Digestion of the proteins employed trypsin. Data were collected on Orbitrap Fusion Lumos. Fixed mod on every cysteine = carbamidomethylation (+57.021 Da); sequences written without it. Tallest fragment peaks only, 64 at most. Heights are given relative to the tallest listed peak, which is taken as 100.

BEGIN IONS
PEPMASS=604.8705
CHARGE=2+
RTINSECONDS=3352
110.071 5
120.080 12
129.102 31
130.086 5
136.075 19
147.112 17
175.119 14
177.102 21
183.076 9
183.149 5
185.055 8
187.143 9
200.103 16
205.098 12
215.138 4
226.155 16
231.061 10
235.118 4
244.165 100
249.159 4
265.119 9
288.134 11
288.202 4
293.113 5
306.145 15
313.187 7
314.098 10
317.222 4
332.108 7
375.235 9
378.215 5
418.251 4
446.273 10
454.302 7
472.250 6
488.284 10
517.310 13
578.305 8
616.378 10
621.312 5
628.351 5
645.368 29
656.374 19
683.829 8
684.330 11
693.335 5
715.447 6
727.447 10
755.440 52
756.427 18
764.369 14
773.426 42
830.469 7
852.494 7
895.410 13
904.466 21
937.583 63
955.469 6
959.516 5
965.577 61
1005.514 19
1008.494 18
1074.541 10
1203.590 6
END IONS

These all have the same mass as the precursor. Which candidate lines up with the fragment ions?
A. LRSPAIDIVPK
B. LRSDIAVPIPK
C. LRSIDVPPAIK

Answer: B

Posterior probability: 99%
Ions assigned: 129.102 (y1-H2O); 130.086 (y1-NH3); 147.112 (y1); 226.155 (y2-H2O); 244.165 (y2); 418.251 (y8-NH3^2); 454.302 (y4); 472.250 (b4); 656.374 (b6); 727.447 (a7); 755.440 (b7); 852.494 (b8); 937.583 (a9); 965.577 (b9)
Looks chimeric with: GFTMQQAASLR (2+, m/z 605.30): 175.119 (y1); 205.098 (b2); 288.202 (y2); 306.145 (b3); 375.235 (y3); 446.273 (y4); 517.310 (y5); 645.368 (y6); 773.426 (y7); 904.466 (y8); 1005.514 (y9)